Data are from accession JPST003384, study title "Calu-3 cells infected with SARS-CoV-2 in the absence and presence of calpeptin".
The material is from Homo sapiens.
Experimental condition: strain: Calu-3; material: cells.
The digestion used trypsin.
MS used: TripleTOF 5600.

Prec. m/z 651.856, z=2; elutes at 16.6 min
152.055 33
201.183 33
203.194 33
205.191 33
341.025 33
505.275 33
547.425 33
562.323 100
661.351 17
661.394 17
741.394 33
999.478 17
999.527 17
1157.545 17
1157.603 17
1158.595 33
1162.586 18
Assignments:
y4 505.275
y6 +VH 741.394
b2 +(itraq8)-EQ 562.323
b3 +V 661.394
Proposed peptides: {"(itraq8)-EQVHQTTR": "90%"}
Elemental formula: C47[13C]7H91N18[15N]O18; Share of listed intensity explained: 35%; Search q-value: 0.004; Taxon: Homo sapiens; Residues whose order the peaks leave open: E1-Q2, Q5-R8